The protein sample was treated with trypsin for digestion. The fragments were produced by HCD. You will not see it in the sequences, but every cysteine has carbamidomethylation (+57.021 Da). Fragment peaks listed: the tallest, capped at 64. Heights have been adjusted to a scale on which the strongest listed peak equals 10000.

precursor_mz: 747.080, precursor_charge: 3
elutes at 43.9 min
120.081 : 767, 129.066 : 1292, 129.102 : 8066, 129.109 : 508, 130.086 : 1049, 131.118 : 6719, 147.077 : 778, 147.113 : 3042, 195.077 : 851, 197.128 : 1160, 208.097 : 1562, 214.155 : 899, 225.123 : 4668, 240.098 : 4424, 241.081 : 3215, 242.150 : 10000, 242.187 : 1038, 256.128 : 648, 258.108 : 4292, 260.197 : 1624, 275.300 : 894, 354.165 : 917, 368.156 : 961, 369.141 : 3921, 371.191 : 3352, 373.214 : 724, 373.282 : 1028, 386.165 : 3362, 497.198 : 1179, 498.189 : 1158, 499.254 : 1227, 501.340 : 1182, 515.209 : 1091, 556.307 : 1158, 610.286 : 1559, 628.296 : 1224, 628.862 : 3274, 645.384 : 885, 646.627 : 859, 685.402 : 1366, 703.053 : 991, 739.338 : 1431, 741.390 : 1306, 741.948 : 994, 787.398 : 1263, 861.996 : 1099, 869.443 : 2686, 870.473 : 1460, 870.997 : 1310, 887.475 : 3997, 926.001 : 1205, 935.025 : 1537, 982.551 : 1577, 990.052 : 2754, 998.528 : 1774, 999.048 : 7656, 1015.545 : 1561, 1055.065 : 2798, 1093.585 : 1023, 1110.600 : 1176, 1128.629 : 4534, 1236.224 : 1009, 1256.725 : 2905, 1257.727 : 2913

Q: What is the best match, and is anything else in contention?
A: (ac)-EQERTLALKLQEQEQLLK [90%]; else (ac)-EQERTALLKLQEQEQLLK [5%]

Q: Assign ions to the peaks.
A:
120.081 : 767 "none", 129.066 : 1292 "none", 129.102 : 8066 "y1-H2O", 129.109 : 508 "none", 130.086 : 1049 "y1-NH3", 131.118 : 6719 "none", 147.077 : 778 "none", 147.113 : 3042 "y1", 195.077 : 851 "none", 197.128 : 1160 "none", 208.097 : 1562 "none", 214.155 : 899 "none", 225.123 : 4668 "none", 240.098 : 4424 "none", 241.081 : 3215 "none", 242.150 : 10000 "none", 242.187 : 1038 "y2-H2O", 256.128 : 648 "none", 258.108 : 4292 "none", 260.197 : 1624 "y2", 275.300 : 894 "none", 354.165 : 917 "none", 368.156 : 961 "internal QEQ-H2O", 369.141 : 3921 "none", 371.191 : 3352 "internal LQE", 373.214 : 724 "none", 373.282 : 1028 "y3", 386.165 : 3362 "internal QEQ", 497.198 : 1179 "none", 498.189 : 1158 "none", 499.254 : 1227 "internal LQEQ", 501.340 : 1182 "y4", 515.209 : 1091 "internal QEQE", 556.307 : 1158 "b9(2+)", 610.286 : 1559 "none", 628.296 : 1224 "none", 628.862 : 3274 "y10(2+)", 645.384 : 885 "none", 646.627 : 859 "none", 685.402 : 1366 "y11(2+)", 703.053 : 991 "none", 739.338 : 1431 "none", 741.390 : 1306 "b12(2+)", 741.948 : 994 "none", 787.398 : 1263 "none", 861.996 : 1099 "none", 869.443 : 2686 "none", 870.473 : 1460 "y7-NH3", 870.997 : 1310 "none", 887.475 : 3997 "y7", 926.001 : 1205 "none", 935.025 : 1537 "none", 982.551 : 1577 "none", 990.052 : 2754 "none", 998.528 : 1774 "y8-NH3", 999.048 : 7656 "none", 1015.545 : 1561 "y8", 1055.065 : 2798 "none", 1093.585 : 1023 "b9-H2O", 1110.600 : 1176 "y9-H2O", 1128.629 : 4534 "y9", 1236.224 : 1009 "none", 1256.725 : 2905 "y10", 1257.727 : 2913 "y10 13C"

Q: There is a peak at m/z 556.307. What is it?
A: The ion at m/z 556.307 is b9(2+), corresponding to the first 9 residues (EQERTLALK), charge 2+.